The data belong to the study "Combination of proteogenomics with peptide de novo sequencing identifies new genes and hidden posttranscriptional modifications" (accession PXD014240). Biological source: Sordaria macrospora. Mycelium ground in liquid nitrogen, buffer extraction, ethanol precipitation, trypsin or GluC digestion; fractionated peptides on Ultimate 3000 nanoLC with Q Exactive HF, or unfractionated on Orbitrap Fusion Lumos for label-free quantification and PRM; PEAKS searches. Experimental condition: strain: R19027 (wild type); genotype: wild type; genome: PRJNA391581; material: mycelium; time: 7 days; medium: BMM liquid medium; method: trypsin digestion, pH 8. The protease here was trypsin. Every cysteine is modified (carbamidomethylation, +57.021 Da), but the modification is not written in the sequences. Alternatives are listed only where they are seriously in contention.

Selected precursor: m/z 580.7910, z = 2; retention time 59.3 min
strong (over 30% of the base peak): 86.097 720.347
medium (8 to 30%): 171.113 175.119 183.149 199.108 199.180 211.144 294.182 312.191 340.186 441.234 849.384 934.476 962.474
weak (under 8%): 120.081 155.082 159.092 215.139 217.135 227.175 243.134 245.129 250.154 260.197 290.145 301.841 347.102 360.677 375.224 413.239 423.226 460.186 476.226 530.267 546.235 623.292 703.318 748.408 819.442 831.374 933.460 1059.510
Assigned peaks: 175.12 (y1); 290.15 (y2); 476.23 (y3); 623.29 (y4); 720.35 (y5); 360.68 (y5 2+); 849.38 (y6); 962.47 (y7); 530.27 (y8 2+); 199.11 (b2); 312.19 (b3); 441.23 (b4); 703.32 (y5-NH3); 831.37 (y6-H2O); 294.18 (b3-H2O); 423.23 (b4-H2O); 171.11 (a2); 413.24 (a4); 183.15 (internal PL-CO); 211.14 (internal PL); 215.14 (internal LE-CO); 217.14 (internal PF-CO); 243.13 (internal LE); 245.13 (internal PF); 340.19 (internal PLE); 546.24 (internal PFWD); 86.10 (imm(L/I)); 120.08 (imm(F)); 159.09 (imm(W))
Candidates, best first:
#1 TPLEPFWDR (99%)
Chemical formula: C55H77N13O15; Monoisotopic mass: 1159.5662 Da; Error: +1.1 ppm; Explained intensity: 86%; Cleavages seen: 8 of 8; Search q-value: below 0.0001; From protein: tyrosinase (SMACR_01459, A0A8S8ZTB1); Taxon: Sordaria macrospora